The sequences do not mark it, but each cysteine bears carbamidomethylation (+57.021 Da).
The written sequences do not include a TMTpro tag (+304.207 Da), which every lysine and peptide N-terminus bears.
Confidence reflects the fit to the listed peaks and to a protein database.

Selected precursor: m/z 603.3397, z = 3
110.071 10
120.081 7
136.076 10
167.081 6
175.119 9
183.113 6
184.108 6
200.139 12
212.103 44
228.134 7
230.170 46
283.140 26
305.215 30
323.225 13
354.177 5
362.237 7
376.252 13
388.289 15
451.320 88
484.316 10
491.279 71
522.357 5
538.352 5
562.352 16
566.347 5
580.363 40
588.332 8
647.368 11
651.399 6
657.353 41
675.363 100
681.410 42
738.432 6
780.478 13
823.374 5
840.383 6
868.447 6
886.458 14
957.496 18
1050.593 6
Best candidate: ADPSPNAAVTEK
Reliability: very high
Modifications: only the fixed ones | Formula: C66[13C]14H132N16[15N]4O26 | Calculated monoisotopic mass: 1806.9973 Da | Precursor error: -0.0 ppm | Share of listed intensity explained: 75% | Bond coverage: 10 of 11 | Observed mass: 1806.997 Da | Residues whose order the peaks leave open: P5-N6
Matched peaks: 184.108 is PN-CO internal | 212.103 is PN internal | 283.140 is PNA internal | 305.215 is tag ion | 354.177 is PNAA internal | 376.252 is b1 | 451.320 is y1 | 491.279 is b2 | 562.352 is y2-H2O | 580.363 is y2 | 588.332 is b3 | 647.368 is a4 | 657.353 is b4-H2O | 675.363 is b4 | 681.410 is y3 | 780.478 is y4 | 868.447 is b6-H2O | 886.458 is b6 | 957.496 is b7

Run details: Species sampled: Mus musculus. Recorded for this sample: material: chondrocytes; extract: total protein (unenriched); fraction: 08. Proteins were subjected to digestion with trypsin. Data acquired on Orbitrap Fusion Lumos.